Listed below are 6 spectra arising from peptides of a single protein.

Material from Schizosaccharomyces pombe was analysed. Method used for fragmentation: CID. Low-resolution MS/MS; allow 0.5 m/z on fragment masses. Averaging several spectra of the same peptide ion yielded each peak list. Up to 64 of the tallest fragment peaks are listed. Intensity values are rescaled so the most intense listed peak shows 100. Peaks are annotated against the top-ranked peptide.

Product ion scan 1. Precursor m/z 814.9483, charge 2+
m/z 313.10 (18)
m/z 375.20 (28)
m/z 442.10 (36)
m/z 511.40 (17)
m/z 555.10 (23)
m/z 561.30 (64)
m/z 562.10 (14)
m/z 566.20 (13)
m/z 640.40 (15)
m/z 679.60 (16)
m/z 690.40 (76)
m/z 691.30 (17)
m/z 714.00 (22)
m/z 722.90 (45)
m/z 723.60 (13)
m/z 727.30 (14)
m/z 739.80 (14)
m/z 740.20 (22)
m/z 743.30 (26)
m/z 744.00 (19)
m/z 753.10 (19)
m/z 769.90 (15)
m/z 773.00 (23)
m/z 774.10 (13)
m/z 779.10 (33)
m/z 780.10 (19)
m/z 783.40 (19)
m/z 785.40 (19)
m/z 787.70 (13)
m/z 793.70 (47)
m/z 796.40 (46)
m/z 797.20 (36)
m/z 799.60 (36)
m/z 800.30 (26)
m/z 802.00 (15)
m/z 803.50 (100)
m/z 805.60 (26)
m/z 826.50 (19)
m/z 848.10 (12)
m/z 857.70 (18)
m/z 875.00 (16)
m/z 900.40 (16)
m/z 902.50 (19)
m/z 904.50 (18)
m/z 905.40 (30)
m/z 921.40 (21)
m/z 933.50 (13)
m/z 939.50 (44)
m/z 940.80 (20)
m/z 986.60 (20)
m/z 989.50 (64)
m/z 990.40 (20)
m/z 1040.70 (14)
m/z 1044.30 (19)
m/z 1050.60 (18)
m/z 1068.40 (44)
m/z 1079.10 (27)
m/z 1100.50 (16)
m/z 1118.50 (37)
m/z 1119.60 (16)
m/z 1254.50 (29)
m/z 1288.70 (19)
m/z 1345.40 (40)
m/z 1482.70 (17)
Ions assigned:
ion	m/z
y(6)	803.50
y(5)	690.40
y(4)	561.30
y(8)	989.50
y(13)^2	722.90
b(10)	939.50
b(11)	1068.40
y(12)	1345.40
y(9)	1118.50
b(12)	1254.50
y(3)	375.20
b(10)-H2O	921.40
y(8) isotope	990.40
b(9)	826.50
y(6)-H2O	785.40
y(7)	902.50
y(11)	1288.70
b(11)-H2O	1050.60
a(4)	313.10
b(14)	1482.70
y(5) isotope	691.30
b(6)	511.40
y(9)-H2O	1100.50
y(9) isotope	1119.60
b(7)	640.40
b(8)	727.30
First choice: AIVGGLESVLEWDLK - 0.99

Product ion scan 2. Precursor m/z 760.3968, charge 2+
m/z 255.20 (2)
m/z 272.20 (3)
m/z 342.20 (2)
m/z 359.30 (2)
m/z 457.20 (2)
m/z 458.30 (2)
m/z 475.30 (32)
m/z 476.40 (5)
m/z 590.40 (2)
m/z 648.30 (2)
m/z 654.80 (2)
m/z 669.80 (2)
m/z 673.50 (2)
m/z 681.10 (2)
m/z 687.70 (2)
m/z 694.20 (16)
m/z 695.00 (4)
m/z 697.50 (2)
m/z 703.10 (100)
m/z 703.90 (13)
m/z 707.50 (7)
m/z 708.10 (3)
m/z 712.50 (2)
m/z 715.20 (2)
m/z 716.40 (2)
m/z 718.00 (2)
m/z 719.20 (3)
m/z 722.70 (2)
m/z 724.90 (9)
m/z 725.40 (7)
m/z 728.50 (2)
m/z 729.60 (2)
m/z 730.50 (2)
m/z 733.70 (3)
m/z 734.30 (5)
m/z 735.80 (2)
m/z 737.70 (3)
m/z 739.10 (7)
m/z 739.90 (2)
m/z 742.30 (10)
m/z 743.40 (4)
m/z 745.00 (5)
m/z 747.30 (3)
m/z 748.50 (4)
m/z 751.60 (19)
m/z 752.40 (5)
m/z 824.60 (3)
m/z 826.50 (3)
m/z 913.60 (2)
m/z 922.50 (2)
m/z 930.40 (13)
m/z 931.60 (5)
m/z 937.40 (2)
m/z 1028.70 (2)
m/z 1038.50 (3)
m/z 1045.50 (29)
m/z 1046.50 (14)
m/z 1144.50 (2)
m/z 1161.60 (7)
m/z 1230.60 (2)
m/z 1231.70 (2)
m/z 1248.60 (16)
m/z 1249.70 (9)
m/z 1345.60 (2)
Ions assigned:
ion	m/z
y(12)^2	703.10
y(4)	475.30
b(9)	1045.50
prec-H2O^2	751.60
y(11)	1248.60
b(9) isotope	1046.50
b(8)	930.40
y(11) isotope	1249.70
y(4) isotope	476.40
b(8) isotope	931.60
y(9)	1038.50
b(2)-NH3	255.20
y(4)-H2O	457.20
y(11)-H2O	1230.60
b(12)	1345.60
First choice: DRPITLAYDVSNR - 0.99

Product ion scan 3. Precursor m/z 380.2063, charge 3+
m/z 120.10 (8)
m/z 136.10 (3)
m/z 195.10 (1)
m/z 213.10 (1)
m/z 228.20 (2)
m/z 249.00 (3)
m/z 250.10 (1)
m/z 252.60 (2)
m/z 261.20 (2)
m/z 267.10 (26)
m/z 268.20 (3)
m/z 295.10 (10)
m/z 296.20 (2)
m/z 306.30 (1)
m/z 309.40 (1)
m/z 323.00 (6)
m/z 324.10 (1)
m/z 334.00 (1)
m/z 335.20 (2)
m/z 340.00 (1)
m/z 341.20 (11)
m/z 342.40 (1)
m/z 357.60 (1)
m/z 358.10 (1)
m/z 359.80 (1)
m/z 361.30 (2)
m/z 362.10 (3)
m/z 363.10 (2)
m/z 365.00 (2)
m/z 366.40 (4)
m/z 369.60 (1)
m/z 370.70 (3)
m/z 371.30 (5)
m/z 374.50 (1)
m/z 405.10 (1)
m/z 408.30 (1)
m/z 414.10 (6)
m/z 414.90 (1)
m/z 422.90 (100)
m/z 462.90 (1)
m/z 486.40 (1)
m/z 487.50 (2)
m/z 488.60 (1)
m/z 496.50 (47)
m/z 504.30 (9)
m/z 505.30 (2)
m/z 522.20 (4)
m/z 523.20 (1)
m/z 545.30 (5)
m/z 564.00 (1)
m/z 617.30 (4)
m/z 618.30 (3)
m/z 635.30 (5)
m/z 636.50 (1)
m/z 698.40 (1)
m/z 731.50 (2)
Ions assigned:
ion	m/z
y(7)^2	422.90
y(8)^2	496.50
a(2) or y(2)-NH3	267.10
y(3)	341.20
b(2)	295.10
y(4)	504.30
b(5)	635.30
b(4)	522.20
y(6)^2	366.40
Y immonium	136.10
y(4) isotope	505.30
b(4) isotope	523.20
First choice: FFLNLYGHK - 0.99

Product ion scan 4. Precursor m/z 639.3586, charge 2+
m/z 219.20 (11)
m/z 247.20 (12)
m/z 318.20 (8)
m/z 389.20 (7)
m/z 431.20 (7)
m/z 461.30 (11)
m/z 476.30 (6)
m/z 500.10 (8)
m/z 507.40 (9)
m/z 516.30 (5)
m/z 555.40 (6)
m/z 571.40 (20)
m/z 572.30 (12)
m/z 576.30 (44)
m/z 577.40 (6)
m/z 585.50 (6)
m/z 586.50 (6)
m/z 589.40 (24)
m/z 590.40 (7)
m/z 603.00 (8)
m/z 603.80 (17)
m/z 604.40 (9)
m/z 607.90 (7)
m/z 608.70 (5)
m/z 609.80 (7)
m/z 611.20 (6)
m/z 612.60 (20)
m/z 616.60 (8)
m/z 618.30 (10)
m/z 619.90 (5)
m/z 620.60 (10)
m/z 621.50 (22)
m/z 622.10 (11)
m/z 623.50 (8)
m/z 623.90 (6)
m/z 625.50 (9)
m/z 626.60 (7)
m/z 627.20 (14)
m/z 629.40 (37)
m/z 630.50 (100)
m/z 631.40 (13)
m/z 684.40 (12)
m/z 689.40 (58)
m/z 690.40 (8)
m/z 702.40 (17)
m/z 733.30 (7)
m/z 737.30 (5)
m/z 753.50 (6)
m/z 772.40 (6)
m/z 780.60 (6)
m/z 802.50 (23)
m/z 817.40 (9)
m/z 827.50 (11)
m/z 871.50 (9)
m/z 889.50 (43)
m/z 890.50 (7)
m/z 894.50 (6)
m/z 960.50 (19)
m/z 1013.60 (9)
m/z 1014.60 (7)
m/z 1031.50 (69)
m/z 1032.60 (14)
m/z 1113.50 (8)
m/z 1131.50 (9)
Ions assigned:
ion	m/z
prec-H2O^2	630.50
y(10)	1031.50
y(6)	689.40
y(5)	576.30
y(8)	889.50
b(6)	589.40
y(7)	802.50
b(6)-H2O	571.40
y(9)	960.50
b(7)	702.40
b(10)	1032.60
b(2)	247.20
b(7)-H2O	684.40
y(4)	461.30
a(2)	219.20
b(11)	1131.50
y(8)-H2O	871.50
b(8)	817.40
y(10)-H2O	1013.60
b(3)	318.20
y(6) isotope	690.40
b(4)	389.20
y(8) isotope	890.50
b(6) isotope	590.40
b(5)	476.30
y(5) isotope	577.40
y(10)^2	516.30
First choice: FVAASLLDNTVK - 0.99

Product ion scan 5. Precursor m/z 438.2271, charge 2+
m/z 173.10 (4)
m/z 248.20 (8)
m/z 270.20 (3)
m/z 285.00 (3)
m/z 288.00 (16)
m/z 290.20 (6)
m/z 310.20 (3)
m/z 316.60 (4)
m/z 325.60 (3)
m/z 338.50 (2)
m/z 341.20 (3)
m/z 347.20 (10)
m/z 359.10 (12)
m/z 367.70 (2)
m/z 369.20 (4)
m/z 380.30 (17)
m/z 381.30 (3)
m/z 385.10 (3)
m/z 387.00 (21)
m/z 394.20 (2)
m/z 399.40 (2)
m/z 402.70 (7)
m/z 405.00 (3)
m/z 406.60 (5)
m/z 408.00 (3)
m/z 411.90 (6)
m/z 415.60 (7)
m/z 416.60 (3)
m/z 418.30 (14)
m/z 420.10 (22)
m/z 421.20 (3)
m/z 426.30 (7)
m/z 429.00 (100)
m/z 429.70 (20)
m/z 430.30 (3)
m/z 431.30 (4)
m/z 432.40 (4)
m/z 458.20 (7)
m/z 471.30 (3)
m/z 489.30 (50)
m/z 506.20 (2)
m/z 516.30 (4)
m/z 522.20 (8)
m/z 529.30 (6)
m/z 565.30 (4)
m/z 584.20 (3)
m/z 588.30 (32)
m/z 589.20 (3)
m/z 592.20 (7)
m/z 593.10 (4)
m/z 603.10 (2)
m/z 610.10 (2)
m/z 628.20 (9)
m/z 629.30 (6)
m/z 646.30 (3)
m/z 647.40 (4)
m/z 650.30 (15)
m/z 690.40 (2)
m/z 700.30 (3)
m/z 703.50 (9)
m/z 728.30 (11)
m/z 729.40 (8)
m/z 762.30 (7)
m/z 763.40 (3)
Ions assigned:
ion	m/z
prec-H2O^2	429.00
y(5)	489.30
y(6)	588.30
b(4)	387.00
b(3)	288.00
y(4)	418.30
a(4)	359.10
y(3)	347.20
b(7)	628.20
y(7)	703.50
y(2)	248.20
b(5)	458.20
b(6)	529.30
b(2)	173.10
b(4)-H2O	369.20
b(3)-H2O	270.20
y(6) isotope	589.20
y(5)-H2O	471.30
First choice: DGDVAAVTK - 0.99

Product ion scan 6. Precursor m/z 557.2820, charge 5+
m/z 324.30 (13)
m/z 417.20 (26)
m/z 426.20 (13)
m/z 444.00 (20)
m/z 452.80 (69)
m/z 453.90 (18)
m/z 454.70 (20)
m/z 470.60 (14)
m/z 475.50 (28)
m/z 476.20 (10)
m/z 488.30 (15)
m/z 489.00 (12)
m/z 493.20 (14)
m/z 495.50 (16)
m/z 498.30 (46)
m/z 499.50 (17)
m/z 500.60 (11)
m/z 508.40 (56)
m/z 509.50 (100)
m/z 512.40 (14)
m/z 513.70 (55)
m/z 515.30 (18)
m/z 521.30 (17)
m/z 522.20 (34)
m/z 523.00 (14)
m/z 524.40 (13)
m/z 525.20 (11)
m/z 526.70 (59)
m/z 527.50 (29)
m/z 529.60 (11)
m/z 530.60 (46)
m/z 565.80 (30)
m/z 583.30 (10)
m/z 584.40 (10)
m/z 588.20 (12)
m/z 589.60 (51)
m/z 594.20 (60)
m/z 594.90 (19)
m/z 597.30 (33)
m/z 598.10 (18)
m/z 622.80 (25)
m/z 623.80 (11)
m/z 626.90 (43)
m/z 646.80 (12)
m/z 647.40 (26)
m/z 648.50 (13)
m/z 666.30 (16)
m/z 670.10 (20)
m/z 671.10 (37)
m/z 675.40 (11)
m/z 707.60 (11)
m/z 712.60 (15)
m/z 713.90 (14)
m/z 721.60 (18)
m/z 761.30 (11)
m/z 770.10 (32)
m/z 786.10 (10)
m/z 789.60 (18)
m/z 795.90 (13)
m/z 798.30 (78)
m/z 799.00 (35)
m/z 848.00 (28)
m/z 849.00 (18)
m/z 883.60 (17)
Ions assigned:
ion	m/z
b(9)^2	509.50
y(15)^2	798.30
b(8)^2	452.80
y(14)^3	513.70
y(17)^3	589.60
y(9)^2	498.30
y(12)^2 or b(13)^2	671.10
y(14)^2	770.10
y(16)^3	565.80
y(16)^2	848.00
b(6)	647.40
y(13)^2	721.60
y(17)^2	883.60
y(4)	512.40
b(6) isotope	648.50
b(6)^2	324.30
First choice: GHHSEVWALAVGPTFVVSGSHDHSIR - 0.99

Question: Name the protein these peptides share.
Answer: Uncharacterized WD repeat-containing protein C3D6.12 (SPBC3D6.12, P87177).

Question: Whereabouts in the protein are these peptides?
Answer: AIVGGLESVLEWDLK (38-52), DRPITLAYDVSNR (271-283), FVAASLLDNTVK (548-559), FFLNLYGHK (568-576), GHHSEVWALAVGPTFVVSGSHDHSIR (658-683), DGDVAAVTK (725-733).

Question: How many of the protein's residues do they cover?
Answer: Sequence coverage: 84/922 residues, 9%.